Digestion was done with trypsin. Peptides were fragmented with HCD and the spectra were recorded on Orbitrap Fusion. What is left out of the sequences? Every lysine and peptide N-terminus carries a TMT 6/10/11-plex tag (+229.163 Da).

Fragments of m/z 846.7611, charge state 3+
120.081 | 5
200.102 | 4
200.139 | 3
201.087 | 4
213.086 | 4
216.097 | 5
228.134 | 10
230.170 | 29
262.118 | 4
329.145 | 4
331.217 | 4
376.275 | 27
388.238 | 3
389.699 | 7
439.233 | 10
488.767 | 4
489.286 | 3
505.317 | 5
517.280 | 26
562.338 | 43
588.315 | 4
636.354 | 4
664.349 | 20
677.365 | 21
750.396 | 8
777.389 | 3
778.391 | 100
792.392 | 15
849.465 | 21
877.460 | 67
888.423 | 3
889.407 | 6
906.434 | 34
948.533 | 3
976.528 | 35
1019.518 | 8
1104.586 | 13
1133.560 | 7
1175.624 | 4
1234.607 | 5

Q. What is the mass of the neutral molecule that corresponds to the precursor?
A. 2537.261 Da, i.e. (m/z − 1.00728) × 3.

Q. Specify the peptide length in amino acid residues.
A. Length: 19 residues.

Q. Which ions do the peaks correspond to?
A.
376.275	y1
505.317	y2
562.338	y3
677.365	y4
792.392	y5
906.434	y6
1019.518	y7
1133.560	y8
1234.607	y9
331.217	b1
388.238	b2
517.280	b3
664.349	b4
778.391	b5
877.460	b6
976.528	b7
1104.586	b8
1175.624	b9
888.423	y6-H2O
889.407	y6-NH3
489.286	a3
636.354	a4
750.396	a5
849.465	a6
948.533	a7
200.102	internal QA
200.139	internal VQ-CO
201.087	internal AE
216.097	internal TN
228.134	internal VQ
262.118	internal FN
329.145	internal QAE
120.081	imm(F)
230.170	intact tag

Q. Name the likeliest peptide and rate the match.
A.
- TGEFNVVQAETNINDDGEK	99%